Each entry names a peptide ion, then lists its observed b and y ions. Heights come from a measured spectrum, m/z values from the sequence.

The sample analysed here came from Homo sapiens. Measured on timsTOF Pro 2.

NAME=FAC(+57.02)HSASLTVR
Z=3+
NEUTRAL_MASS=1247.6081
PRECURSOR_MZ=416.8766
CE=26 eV
mz,Int.,annotation
274.187,599,y2
375.235,999,y3
379.143,364,b3
435.743,823,y8²⁺
488.221,247,b9²⁺
488.319,341,y4
515.759,917,y9²⁺
551.277,811,y10²⁺
575.351,670,y5
646.388,564,y6
733.420,811,y7
761.304,646,b7
870.479,317,y8
1030.510,388,y9

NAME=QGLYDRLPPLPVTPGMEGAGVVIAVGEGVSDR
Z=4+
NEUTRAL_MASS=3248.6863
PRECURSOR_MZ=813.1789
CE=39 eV
mz,Int.,annotation
377.178,97,y3
409.704,601,y8²⁺
423.727,369,b7²⁺
472.253,485,b8²⁺
476.246,252,y4
520.780,747,b9²⁺
533.268,999,y5
577.262,534,b5
577.322,543,b10²⁺
625.848,97,b11²⁺
662.310,310,y6
675.382,126,b12²⁺
719.332,921,y7
725.906,291,b13²⁺
733.363,233,b6
774.433,126,b14²⁺
802.943,310,b15²⁺
818.400,475,y8
846.447,262,b7
889.437,757,y9
932.985,204,b17²⁺
961.496,281,b18²⁺
1002.521,611,y10
1025.525,630,b20²⁺
1075.059,427,b21²⁺
1101.590,233,y11
1124.593,97,b22²⁺
1153.636,213,b10
1294.699,727,b26²⁺
1450.805,97,b13

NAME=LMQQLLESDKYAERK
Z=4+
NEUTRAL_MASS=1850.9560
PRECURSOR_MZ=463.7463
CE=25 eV
mz,Int.,annotation
373.190,500,b3
397.730,799,y6²⁺
432.257,250,y3
503.294,280,y4
563.280,220,y9²⁺
614.333,110,b5
666.357,380,y5
676.364,999,y11²⁺
794.452,639,y6

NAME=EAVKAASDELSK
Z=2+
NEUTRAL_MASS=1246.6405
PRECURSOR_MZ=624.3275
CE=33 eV
mz,Int.,annotation
476.271,641,y4
499.287,389,b5
591.298,515,y5
678.330,105,y6
749.368,421,y7
820.405,558,y8
948.500,999,y9
1047.568,421,y10

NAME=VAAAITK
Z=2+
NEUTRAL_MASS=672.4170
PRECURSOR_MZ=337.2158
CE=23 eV
mz,Int.,annotation
248.160,333,y2
361.245,584,y3
432.282,822,y4
503.319,673,y5
574.356,999,y6

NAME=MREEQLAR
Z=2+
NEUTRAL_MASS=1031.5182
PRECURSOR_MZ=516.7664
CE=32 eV
mz,Int.,annotation
246.156,166,y2
487.299,984,y4
546.234,333,b4
616.341,379,y5
674.293,500,b5
745.384,999,y6
858.414,333,b7

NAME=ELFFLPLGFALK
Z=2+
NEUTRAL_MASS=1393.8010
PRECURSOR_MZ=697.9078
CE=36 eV
mz,Int.,annotation
331.234,999,y3
390.202,206,b3
535.324,159,y5
537.271,190,b4
745.461,809,y7
747.408,793,b6
858.545,159,y8
1005.613,159,y9
1152.682,159,y10

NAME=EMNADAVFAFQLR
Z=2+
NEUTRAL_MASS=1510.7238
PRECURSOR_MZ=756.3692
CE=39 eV
mz,Int.,annotation
261.090,999,b2
288.203,275,y2
375.133,375,b3
416.262,312,y3
446.170,262,b4
563.330,300,y4
632.234,125,b6
634.367,812,y5
781.436,762,y6
878.371,462,b8
880.504,587,y7
951.541,774,y8
1066.568,400,y9
1137.605,125,y10
1251.648,375,y11

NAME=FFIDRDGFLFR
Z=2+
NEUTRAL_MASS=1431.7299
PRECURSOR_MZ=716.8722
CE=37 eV
mz,Int.,annotation
295.144,379,b2
322.187,145,y2
435.271,278,y3
523.255,443,b4
582.340,373,y4
639.361,999,y5
754.388,63,y6
794.383,82,b6
851.405,82,b7
998.473,373,b8
1111.557,266,b9
1258.625,63,b10

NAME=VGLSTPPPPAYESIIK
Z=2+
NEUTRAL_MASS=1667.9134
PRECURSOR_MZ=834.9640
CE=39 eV
mz,Int.,annotation
270.181,537,b3
357.213,490,b4
458.261,565,b5
555.314,744,b6
589.356,556,y5
752.419,104,y6
920.509,320,y8
1017.562,537,y9
1114.614,94,y10
1211.667,999,y11
1312.715,189,y12
1399.747,132,y13
1512.831,584,y14

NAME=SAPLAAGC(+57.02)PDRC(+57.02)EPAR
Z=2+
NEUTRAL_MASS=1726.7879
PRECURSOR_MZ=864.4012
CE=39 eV
mz,Int.,annotation
343.209,338,y3
369.213,999,b4
632.282,584,y5
788.383,738,y6
1000.463,169,y8
1385.594,384,b13

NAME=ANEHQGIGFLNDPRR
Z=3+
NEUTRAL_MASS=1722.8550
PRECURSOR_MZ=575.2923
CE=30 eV
mz,Int.,annotation
385.717,320,y6²⁺
428.273,779,y3
452.189,500,b4
487.762,420,y8²⁺
534.267,210,b10²⁺
544.304,130,y9²⁺
572.815,440,y10²⁺
580.247,320,b5
636.844,509,y11²⁺
705.373,260,y12²⁺
775.379,999,b14²⁺
1144.622,230,y10
1272.681,310,y11

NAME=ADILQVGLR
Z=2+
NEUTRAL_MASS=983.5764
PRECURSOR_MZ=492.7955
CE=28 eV
mz,Int.,annotation
288.203,63,y2
300.155,238,b3
345.224,261,y3
413.239,133,b4
444.293,698,y4
541.298,28,b5
572.352,999,y5
685.436,422,y6
798.520,171,y7
913.547,70,y8

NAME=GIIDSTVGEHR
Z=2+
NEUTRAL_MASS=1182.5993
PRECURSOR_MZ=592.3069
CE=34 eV
mz,Int.,annotation
284.197,185,b3
312.178,725,y2
399.224,185,b4
441.220,89,y3
498.242,725,y4
587.304,524,b6
597.310,693,y5
698.358,556,y6
785.390,806,y7
900.417,999,y8
1013.501,838,y9